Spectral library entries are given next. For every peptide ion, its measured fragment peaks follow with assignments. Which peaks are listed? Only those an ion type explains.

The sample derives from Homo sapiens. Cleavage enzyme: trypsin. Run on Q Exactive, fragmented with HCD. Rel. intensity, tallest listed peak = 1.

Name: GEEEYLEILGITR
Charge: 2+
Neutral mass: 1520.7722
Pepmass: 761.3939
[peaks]
136.076:1.00 imm. Y
159.077:0.12 a2+
175.119:0.29 y1+
187.072:0.23 b2+
316.115:0.11 b3+
446.274:0.30 y4+
559.358:0.23 y5+
672.439:0.24 y6+
801.485:0.45 y7+
914.567:0.40 y8+
1077.623:0.30 y9+
1206.666:0.09 y10+
$$$$
P(correct): 0.99

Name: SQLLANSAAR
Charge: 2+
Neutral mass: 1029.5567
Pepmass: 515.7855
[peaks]
158.092:0.04 y1-NH3+
175.119:0.29 y1+
185.128:0.02 int LA
188.103:0.04 a2+
198.087:0.03 b2-H2O+
199.072:0.12 b2-NH3+
199.181:0.07 int LL-CO
216.098:1.00 b2+
227.176:0.04 int LL
273.119:0.02 int ANS
301.188:0.03 a3+
311.171:0.02 b3-H2O+
312.156:0.06 b3-NH3+
317.193:0.02 y3+
329.182:0.27 b3+
387.199:0.02 y4-NH3+
404.226:0.07 y4+
442.264:0.03 b4+
463.263:0.03 y9-H2O++
501.242:0.04 y5-NH3+
518.268:0.23 y5+
572.282:0.03 y6-NH3+
589.306:0.73 y6+
685.367:0.04 y7-NH3+
702.390:0.74 y7+
798.451:0.03 y8-NH3+
815.473:0.77 y8+
926.510:0.03 y9-NH3+
$$$$
P(correct): 0.99

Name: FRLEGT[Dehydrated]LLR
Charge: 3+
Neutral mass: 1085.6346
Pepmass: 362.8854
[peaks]
158.092:0.14 y1-NH3+
175.119:0.61 y1+
271.176:0.22 y5++
287.150:0.64 b2-NH3+
288.203:1.00 y2+
304.178:0.40 b2+
356.883:0.04 p-H2O+++
389.268:0.13 a3+
401.288:0.17 y3+
417.259:0.16 b3+
461.780:0.04 y8-NH3++
470.291:0.05 y8++
541.345:0.35 y5+
546.304:0.07 b4+
585.319:0.05 b5-H2O+
603.324:0.08 b5+
670.391:0.05 y6+
686.363:0.05 b6+
$$$$
P(correct): 0.85

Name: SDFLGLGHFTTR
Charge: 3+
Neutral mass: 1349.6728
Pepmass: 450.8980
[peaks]
143.118:0.39 int LG-CO
158.092:0.04 y1-NH3+
167.093:0.13 int GH-CO
171.113:0.15 int LG
175.072:0.43 a2+
175.119:0.24 y1+
195.088:0.25 int GH
203.066:0.47 b2+
228.135:0.03 int GLG
233.165:0.49 int FL-CO
235.108:0.24 int DF-CO
257.139:0.06 int HF-CO
259.140:0.03 y2-NH3+
261.159:0.17 int FL
263.103:0.12 int DF
276.167:0.10 y2+
285.136:0.07 int HF
308.173:0.04 int LGH
318.182:0.18 int FLG
331.175:0.48 y5++
332.125:0.05 b3-H2O+
350.134:0.19 b3+
359.685:0.53 y6++
365.194:0.11 int GLGH
377.215:0.37 y3+
416.227:0.25 y7++
435.732:0.05 y8-H2O++
443.200:0.04 int GHFT
444.738:0.94 y8++
492.275:0.08 y9-H2O++
501.281:0.46 y9++
506.270:0.04 y4-H2O+
507.258:0.05 y4-NH3+
524.283:1.00 y4+
574.819:0.08 y10++
661.341:0.28 y5+
718.363:0.87 y6+
831.445:0.17 y7+
871.448:0.04 y8-NH3+
888.468:0.74 y8+
1001.553:0.10 y9+
$$$$
P(correct): 0.99